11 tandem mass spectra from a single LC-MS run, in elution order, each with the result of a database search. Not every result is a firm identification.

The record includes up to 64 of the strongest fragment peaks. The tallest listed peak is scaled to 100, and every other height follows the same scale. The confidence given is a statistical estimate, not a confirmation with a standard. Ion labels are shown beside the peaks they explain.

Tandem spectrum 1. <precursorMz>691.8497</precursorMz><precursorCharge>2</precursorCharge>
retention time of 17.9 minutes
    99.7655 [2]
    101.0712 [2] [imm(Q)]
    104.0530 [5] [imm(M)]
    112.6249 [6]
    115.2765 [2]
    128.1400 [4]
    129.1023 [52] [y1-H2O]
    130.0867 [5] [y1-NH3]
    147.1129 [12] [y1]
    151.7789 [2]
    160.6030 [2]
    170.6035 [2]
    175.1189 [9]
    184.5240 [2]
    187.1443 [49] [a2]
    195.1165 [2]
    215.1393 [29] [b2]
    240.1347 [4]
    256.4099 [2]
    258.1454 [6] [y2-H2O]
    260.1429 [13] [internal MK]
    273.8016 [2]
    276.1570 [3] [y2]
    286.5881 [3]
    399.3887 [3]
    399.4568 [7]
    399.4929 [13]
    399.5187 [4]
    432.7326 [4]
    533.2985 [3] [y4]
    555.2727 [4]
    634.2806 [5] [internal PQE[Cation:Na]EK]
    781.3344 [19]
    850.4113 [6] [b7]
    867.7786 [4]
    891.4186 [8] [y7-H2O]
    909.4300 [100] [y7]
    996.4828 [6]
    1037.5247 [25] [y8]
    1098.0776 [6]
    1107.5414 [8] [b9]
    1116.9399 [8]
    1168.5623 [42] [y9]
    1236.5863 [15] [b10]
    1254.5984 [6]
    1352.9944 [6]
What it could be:
  TLMKPQEEKEK with a sodium ion in place of a proton (+21.982 Da) (unlocalised) [90%]

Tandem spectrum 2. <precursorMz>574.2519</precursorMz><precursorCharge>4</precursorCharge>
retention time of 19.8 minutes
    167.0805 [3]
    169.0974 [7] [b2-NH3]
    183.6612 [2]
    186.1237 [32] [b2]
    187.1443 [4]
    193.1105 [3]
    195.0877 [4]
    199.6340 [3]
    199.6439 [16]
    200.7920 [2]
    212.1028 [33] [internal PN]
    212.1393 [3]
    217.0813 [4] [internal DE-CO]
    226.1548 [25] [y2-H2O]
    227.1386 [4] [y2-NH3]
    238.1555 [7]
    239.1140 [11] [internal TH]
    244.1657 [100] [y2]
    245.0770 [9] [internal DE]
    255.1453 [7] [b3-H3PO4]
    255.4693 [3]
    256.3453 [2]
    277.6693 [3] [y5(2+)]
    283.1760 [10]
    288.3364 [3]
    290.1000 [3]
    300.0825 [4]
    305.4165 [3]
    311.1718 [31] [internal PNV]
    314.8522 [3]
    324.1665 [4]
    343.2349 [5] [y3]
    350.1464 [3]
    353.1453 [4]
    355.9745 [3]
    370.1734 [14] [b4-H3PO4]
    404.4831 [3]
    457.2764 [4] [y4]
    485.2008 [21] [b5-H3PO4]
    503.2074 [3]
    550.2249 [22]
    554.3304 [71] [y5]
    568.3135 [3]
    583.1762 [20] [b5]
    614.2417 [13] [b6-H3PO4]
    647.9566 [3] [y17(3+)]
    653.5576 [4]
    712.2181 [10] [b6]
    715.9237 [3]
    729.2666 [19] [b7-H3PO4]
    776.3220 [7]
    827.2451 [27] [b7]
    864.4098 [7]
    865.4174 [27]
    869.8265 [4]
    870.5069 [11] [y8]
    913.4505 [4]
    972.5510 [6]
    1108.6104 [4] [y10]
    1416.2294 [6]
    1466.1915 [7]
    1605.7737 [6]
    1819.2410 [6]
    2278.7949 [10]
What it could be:
  KGS[Phospho]DDEDEETHTSTKPNVPK [98%]

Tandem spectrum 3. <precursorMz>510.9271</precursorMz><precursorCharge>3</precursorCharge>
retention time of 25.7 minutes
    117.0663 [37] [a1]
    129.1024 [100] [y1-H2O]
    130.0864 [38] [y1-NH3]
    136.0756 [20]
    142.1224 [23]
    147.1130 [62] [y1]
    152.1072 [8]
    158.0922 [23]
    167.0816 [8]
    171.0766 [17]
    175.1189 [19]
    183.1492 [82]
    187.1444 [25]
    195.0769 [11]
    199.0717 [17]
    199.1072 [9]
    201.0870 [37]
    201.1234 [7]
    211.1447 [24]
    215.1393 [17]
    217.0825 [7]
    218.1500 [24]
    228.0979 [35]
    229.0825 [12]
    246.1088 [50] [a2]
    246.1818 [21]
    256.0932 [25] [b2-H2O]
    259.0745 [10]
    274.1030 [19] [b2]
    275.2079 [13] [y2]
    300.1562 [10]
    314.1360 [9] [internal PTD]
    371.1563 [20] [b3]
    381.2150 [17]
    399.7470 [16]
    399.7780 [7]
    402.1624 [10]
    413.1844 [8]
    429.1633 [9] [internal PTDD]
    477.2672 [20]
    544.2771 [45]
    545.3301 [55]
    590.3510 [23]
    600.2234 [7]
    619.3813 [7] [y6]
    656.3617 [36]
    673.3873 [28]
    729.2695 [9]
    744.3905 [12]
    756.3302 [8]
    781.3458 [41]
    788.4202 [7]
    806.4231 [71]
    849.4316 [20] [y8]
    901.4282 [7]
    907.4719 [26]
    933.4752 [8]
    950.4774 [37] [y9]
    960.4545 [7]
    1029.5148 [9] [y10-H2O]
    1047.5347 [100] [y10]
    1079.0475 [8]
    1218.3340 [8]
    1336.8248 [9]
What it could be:
  [Carbamidomethyl]-SEPLPTDDSSAVKK [75%]
  anything else [25%]

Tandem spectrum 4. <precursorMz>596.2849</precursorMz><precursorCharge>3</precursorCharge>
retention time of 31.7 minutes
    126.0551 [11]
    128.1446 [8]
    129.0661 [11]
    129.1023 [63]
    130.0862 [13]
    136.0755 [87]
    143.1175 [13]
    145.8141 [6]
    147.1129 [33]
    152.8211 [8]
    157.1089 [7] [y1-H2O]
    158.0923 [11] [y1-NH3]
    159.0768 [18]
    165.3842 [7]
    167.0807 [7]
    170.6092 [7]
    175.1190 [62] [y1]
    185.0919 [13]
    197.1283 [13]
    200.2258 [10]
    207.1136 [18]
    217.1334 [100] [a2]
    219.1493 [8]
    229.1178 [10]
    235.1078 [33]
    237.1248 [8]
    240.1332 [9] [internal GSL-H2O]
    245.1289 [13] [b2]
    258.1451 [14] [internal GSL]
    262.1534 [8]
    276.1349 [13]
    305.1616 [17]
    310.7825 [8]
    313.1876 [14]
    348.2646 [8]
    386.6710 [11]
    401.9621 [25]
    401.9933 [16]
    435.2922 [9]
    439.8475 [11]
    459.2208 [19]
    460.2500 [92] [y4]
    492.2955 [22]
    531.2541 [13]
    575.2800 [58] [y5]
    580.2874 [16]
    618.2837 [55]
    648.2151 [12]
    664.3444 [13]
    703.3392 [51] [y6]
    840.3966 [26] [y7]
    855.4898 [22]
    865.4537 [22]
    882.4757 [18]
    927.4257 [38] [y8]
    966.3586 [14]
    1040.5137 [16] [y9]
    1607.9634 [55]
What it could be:
  FPPSSSGSLSHQN[Deamidated]GVER [99%]

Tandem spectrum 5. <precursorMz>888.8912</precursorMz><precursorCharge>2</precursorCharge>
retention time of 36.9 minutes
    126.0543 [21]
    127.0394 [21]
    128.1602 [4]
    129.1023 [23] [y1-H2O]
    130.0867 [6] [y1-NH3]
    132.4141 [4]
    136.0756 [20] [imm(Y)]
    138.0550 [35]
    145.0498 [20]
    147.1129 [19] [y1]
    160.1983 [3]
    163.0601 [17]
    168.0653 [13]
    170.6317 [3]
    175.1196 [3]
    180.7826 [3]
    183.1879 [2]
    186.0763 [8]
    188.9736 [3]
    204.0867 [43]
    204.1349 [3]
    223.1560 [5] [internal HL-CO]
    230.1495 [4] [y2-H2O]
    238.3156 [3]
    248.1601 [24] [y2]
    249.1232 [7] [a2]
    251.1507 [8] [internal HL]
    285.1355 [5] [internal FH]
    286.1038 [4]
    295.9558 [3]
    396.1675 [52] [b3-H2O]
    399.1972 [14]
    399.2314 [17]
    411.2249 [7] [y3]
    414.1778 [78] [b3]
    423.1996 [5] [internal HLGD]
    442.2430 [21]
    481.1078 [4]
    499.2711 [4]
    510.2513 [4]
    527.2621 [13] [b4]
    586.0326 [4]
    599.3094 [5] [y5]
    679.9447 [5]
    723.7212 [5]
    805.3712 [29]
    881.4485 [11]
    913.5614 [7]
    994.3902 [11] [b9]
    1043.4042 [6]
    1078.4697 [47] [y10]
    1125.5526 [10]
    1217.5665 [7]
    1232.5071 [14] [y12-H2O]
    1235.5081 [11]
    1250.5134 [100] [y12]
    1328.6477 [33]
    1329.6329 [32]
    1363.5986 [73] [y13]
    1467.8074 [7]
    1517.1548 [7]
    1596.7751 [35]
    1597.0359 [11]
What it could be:
  EFHLGDSGEPSSTYTK and a sodium ion in place of a proton (+21.982 Da), position not fixed by the fragments [90%]

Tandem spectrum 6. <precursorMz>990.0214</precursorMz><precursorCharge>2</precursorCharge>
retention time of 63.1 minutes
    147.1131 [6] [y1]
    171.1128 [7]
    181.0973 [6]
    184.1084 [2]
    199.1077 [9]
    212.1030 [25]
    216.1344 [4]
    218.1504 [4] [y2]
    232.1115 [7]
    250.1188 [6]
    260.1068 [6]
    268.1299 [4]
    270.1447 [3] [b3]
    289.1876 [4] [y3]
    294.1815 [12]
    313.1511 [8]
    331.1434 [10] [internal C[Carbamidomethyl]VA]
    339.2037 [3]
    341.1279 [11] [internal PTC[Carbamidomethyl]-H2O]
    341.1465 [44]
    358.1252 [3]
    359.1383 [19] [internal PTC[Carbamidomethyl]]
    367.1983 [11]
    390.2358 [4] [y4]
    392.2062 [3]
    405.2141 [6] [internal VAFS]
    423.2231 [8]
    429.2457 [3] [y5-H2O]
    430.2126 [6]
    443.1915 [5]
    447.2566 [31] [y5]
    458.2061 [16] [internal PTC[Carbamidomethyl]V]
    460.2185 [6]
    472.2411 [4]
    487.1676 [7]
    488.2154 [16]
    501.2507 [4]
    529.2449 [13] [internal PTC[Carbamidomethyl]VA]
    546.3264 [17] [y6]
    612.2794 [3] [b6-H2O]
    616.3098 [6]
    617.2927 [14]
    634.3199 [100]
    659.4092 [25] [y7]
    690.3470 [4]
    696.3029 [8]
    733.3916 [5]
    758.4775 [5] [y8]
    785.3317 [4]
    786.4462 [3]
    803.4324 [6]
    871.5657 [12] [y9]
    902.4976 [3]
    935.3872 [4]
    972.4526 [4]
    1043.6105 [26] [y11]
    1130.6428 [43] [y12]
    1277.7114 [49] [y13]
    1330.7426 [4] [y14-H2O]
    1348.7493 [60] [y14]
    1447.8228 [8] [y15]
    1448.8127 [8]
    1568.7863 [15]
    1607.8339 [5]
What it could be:
  ATPTC[Carbamidomethyl]VAFSGDLVLVGTAAK at M+1 [99%]

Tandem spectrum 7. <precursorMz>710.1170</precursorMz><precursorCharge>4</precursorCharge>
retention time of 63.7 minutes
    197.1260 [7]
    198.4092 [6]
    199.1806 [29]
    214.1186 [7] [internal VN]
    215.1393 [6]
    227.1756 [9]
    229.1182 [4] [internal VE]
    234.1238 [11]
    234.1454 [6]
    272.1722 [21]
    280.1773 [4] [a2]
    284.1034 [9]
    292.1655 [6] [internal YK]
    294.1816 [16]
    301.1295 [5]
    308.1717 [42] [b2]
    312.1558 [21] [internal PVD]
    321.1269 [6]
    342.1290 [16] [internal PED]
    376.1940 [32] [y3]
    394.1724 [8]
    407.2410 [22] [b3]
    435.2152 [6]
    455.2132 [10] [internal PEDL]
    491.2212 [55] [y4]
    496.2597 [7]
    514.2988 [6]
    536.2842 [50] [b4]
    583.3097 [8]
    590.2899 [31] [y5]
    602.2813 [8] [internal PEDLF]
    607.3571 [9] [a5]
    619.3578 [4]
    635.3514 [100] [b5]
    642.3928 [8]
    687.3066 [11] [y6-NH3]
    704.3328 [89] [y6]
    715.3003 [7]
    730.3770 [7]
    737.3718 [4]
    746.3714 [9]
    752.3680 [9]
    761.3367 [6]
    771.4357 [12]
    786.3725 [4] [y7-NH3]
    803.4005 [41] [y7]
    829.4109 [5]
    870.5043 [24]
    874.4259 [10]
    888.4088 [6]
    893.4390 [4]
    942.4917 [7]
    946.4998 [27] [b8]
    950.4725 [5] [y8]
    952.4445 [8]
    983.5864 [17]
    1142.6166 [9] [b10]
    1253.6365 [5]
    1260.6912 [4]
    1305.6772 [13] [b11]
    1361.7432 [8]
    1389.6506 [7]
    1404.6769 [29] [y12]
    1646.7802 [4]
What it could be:
  [Carbamidomethyl]-LHVEVPVDPVYKPEDLFVNVDSNR [65%]
  LH[Carbamidomethyl]VEVPVDPVYKPEDLFVNVDSNR [5%]
  anything else [30%]
The peaks do not settle the modification site.

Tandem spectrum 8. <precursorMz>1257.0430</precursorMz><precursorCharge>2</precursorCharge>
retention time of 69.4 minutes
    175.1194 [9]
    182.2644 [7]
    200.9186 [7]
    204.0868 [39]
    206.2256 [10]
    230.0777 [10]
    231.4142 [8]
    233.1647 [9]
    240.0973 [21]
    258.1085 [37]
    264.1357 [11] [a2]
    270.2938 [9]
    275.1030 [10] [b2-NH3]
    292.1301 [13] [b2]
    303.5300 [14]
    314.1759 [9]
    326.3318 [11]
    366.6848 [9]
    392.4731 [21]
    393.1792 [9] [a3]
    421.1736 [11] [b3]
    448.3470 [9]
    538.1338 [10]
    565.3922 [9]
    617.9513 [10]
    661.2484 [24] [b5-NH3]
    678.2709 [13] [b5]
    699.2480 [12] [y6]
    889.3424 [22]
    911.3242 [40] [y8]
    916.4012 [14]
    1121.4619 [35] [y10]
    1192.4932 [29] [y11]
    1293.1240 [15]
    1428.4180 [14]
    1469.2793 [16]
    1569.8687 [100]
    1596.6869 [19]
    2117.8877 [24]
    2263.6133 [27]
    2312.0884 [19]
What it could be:
  QYEQEIQMAAEAPLPDEGDEDL, carrying a sodium ion in place of a proton (+21.982 Da) at an undetermined site [40%]
  anything else [60%]

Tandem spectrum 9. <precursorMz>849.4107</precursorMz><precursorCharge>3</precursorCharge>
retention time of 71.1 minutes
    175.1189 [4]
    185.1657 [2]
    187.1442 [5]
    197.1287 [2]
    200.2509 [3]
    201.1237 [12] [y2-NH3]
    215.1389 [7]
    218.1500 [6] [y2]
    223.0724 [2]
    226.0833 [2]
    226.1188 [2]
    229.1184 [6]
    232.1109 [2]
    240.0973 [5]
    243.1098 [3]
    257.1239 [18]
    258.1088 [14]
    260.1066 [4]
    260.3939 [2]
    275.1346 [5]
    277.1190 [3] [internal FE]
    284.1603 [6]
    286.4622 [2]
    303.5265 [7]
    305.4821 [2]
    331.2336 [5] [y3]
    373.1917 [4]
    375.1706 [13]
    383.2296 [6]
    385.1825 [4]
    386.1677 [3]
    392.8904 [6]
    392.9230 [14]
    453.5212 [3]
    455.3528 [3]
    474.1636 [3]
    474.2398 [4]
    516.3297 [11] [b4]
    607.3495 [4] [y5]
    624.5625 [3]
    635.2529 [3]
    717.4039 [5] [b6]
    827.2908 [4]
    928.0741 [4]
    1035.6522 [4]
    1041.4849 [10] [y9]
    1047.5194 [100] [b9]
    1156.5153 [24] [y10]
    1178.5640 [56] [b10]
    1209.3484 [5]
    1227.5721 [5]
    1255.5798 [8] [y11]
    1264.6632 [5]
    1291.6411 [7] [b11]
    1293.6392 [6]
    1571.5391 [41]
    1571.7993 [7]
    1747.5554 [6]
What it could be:
  RVFLSNTNDMLVDDGDFFEIAK [90%]

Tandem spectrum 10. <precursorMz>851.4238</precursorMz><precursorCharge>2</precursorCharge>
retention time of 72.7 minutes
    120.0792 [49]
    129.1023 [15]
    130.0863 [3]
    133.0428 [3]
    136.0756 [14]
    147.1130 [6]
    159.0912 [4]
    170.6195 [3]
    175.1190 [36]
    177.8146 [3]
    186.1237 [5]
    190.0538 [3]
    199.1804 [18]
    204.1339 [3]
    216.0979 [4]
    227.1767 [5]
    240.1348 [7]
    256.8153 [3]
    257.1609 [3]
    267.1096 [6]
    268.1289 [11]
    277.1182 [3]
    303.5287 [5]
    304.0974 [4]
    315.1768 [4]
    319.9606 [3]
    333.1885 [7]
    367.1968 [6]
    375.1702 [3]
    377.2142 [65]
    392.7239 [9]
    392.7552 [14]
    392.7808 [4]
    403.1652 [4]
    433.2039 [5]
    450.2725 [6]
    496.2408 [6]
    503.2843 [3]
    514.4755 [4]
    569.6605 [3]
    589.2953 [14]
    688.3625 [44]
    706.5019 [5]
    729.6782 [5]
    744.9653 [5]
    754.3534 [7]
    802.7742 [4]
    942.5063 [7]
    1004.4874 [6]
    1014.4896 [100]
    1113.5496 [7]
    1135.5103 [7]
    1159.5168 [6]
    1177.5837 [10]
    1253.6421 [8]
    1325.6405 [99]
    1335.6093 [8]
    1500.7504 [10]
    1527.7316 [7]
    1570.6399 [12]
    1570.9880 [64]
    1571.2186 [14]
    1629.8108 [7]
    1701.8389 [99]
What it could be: not identified

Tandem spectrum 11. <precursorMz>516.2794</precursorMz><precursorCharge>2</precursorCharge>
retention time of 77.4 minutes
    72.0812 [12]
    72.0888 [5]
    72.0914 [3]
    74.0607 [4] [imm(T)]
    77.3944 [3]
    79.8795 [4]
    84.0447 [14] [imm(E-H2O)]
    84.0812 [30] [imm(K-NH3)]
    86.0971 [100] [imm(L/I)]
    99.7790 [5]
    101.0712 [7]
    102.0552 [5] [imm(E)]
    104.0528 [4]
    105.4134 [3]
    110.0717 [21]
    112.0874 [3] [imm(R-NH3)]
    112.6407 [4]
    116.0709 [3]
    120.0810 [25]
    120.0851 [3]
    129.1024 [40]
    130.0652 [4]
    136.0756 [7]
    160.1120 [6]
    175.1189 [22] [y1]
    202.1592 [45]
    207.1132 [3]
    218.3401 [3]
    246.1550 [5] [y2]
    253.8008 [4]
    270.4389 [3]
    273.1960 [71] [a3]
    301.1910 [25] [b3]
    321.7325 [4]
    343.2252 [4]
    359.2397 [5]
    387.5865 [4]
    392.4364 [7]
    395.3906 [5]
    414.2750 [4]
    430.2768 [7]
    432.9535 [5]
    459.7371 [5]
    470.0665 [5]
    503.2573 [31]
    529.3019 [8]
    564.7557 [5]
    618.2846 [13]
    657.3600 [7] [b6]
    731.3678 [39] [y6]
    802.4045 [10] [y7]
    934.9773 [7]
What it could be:
  KTAAD[Carbamidomethyl]IEAR [45%]
  KTAADIE[Carbamidomethyl]AR [10%]
  anything else [45%]
The peaks do not settle the modification site.

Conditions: The sample is from Schistosoma mansoni. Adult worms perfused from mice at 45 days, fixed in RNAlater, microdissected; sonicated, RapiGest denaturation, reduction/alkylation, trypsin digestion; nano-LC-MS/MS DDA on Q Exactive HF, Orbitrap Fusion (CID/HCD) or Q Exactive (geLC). The sample: material: esophageal fragment; time: adult, 45 days after mouse infection. Protease used: trypsin.